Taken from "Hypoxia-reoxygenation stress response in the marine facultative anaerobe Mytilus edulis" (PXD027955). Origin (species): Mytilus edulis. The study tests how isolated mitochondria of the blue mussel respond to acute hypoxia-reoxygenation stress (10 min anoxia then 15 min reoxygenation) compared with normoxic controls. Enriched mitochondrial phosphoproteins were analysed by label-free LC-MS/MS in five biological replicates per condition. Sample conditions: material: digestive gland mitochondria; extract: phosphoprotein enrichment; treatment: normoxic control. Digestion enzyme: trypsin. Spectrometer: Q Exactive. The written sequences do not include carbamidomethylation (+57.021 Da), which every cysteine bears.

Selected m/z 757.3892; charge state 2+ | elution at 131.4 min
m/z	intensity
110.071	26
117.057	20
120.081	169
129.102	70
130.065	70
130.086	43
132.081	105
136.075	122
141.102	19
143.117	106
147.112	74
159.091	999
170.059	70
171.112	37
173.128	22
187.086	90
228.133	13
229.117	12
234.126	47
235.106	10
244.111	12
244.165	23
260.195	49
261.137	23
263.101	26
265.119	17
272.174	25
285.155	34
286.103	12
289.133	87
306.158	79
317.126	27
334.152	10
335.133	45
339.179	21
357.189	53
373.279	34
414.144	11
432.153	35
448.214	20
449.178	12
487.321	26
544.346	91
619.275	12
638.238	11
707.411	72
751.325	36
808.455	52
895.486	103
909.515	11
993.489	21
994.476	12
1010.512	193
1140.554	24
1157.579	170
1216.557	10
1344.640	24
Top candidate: GLWFDSTYGNLLK
Est. probability: 99%
Theoretical neutral mass: 1512.7613 Da | Mass error: +1.7 ppm | Intensity explained: 77% | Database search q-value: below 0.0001 | Observed mass: 1512.764 Da | Order not shown by the fragments: G1-L2
Fragment annotation: 120.081 is immonium F, 129.102 is y1-18, 130.086 is y1-17, 136.075 is immonium Y, 143.117 is a2, 147.112 is y1, 159.091 is immonium W, 171.112 is b2, 228.133 is int. NL, 235.106 is int. FD-28, 260.195 is y2, 263.101 is int. FD, 265.119 is int. TY, 285.155 is int. GNL, 306.158 is int. WF-28, 334.152 is int. WF, 335.133 is int. YGN, 339.179 is b3-18, 357.189 is b3, 373.279 is y3, 448.214 is int. YGNL, 449.178 is int. WFD, 487.321 is y4, 544.346 is y5, 707.411 is y6, 808.455 is y7, 895.486 is y8, 993.489 is y9-17, 1010.512 is y9, 1140.554 is y10-17, 1157.579 is y10